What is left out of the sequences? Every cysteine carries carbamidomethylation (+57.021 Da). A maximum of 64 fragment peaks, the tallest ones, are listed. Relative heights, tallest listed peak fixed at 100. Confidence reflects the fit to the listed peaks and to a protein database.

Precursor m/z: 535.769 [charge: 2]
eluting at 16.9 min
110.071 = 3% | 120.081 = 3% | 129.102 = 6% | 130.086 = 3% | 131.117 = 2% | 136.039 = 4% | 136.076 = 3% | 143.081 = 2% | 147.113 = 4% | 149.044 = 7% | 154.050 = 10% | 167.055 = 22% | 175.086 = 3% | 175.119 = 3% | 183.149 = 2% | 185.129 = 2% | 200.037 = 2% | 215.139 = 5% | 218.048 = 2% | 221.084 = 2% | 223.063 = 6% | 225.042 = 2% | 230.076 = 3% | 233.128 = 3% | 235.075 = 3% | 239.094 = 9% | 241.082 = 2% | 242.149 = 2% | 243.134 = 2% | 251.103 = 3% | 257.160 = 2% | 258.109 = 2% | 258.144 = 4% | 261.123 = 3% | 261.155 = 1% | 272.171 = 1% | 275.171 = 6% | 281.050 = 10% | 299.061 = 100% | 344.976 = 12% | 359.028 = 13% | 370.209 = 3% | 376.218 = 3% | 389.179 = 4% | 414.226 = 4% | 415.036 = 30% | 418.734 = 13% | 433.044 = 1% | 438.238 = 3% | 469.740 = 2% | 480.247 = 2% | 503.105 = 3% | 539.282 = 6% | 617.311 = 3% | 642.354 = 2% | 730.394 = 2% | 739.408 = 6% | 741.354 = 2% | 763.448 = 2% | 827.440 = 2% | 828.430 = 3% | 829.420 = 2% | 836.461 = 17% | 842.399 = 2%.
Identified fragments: 175.119 y1; 272.171 y2; 257.160 y4++; 642.354 y5; 739.408 y6; 370.209 y6++; 836.461 y7; 418.734 y7++; 235.075 b2
Best hit: SM[+15.9949]PPEQIPR
How sure: 90%
Elemental formula: C45H75N13O15S | Intensity explained: 13% | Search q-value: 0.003 | Measured neutral mass: 1069.523 Da | Residues whose order the peaks leave open: S1-M2, Q6-I7

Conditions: The protein sample was treated with trypsin for digestion. Fragmentation by HCD; spectra measured on Q Exactive.